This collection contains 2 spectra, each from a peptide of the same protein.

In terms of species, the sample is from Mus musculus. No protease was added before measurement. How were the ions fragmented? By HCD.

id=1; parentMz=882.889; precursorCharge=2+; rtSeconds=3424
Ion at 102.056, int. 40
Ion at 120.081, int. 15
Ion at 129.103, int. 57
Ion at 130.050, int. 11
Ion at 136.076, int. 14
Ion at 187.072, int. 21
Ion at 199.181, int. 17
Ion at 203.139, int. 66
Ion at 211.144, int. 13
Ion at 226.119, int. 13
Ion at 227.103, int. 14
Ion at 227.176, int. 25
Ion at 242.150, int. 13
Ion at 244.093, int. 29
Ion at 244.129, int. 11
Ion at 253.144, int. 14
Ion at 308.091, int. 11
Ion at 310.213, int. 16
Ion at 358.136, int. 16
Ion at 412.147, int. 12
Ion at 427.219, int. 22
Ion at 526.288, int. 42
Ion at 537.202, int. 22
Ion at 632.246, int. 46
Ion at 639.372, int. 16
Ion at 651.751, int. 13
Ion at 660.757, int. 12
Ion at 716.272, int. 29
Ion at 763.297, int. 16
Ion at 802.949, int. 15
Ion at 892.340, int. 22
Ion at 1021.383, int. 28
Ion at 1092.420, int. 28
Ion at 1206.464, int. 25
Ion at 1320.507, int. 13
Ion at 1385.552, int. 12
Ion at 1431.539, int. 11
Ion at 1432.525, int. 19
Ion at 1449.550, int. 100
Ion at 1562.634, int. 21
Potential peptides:
* YPM(+15.99)EPEEEANGGEILA, probable, 95%
Assignments: 102.056 = Imm-E; 136.076 = Imm-Y; 187.072 = GE internal; 199.181 = IL-28 internal; 203.139 = y(2); 227.103 = EP internal; 227.176 = IL internal; 244.093 = GGE internal; 358.136 = NGGE internal; 537.202 = b(4); 763.297 = b(6); 892.340 = b(7); 1021.383 = b(8); 1092.420 = b(9); 1206.464 = b(10); 1320.507 = b(12); 1385.552 = b(13)-64; 1431.539 = b(13)-18; 1432.525 = b(13)-17; 1449.550 = b(13); 1562.634 = b(14)

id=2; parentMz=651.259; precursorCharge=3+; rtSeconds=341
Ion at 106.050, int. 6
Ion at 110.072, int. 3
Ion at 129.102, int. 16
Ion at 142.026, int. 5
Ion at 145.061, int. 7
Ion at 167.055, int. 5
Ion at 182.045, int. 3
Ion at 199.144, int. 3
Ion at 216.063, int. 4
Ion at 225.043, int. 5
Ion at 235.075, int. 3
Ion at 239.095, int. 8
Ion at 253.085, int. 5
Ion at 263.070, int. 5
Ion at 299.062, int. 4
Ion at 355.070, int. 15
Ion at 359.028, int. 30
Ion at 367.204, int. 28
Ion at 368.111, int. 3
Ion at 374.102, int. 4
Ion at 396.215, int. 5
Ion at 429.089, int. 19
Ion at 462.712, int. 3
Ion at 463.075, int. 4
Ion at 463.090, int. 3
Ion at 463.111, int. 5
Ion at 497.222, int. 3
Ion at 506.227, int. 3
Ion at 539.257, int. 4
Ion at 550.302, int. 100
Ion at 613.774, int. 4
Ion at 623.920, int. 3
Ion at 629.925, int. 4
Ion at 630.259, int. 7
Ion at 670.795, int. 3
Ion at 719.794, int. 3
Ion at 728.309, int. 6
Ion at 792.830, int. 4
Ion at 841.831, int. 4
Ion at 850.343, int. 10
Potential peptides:
* AKDSHQQESTNNDEDM(+15.99)S, secure, 99%
Assignments: 106.050 = y(1); 110.072 = Imm-H; 235.075 = y(2)-18; 253.085 = y(2); 368.111 = y(3); 462.712 = b(8)^2; 497.222 = b(9)-18^2; 506.227 = b(9)^2; 539.257 = b(5); 613.774 = b(11)^2; 629.925 = precursor-64^3; 630.259 = precursor-64^3 13C; 670.795 = b(12)^2; 719.794 = b(13)-17^2; 728.309 = b(13)^2; 792.830 = b(14)^2; 841.831 = b(15)-17^2; 850.343 = b(15)^2

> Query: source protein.
Proenkephalin-A (Penk, P22005).

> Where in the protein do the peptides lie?
YPMEPEEEANGGEILA (118-133), AKDSHQQESTNNDEDMS (168-184).

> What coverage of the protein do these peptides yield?
33 of 268 amino acid residues (12%).